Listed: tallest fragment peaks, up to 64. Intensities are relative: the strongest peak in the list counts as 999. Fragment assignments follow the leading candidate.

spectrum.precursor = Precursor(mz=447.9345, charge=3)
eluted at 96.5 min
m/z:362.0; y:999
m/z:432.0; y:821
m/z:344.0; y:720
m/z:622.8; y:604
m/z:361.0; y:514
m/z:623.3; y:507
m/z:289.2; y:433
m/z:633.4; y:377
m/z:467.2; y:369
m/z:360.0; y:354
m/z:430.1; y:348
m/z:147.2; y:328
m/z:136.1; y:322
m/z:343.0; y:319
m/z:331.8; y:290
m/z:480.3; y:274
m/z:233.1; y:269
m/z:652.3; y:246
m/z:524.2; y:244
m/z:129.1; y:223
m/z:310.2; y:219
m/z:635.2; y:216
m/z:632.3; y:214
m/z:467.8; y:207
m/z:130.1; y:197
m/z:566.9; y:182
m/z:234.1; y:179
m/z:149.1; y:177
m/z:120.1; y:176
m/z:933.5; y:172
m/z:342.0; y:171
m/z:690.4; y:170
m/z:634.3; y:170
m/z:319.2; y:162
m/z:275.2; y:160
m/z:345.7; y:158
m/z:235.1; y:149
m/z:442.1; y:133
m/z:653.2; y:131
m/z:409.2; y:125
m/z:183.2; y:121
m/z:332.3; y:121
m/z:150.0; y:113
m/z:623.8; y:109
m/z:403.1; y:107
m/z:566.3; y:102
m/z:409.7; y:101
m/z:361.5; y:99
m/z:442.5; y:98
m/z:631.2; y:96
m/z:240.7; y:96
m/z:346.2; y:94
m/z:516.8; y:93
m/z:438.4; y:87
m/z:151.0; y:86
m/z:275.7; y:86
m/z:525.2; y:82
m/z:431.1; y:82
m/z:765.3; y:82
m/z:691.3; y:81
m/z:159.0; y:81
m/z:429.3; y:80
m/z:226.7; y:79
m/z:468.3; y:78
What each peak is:
imm F: 120.1
y1-H2O: 129.1
y1: 147.2
imm W: 159.0
a2: 183.2
y3^2+: 240.7
y4^2+: 289.2
y5^2+: 345.7
y6^2+: 409.7
b8^2+: 432.0
prec-H2O^3+: 442.1
y3: 480.3
b5: 524.2
b5 M+1: 525.2
y9^2+: 566.3
b6: 652.3
b6 M+1: 653.2
y5: 690.4
y5 M+1: 691.3
b7: 765.3
Best match: LPIEAKLPWFK, favoured
Measured neutral mass: 1340.782 Da

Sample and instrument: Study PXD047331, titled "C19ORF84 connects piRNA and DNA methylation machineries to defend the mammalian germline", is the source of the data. The sample was prepared from Mus musculus. enzyme=trypsin. Acquired on Orbitrap Fusion Lumos with HCD. MS2 resolution: low (0.5 m/z tolerance).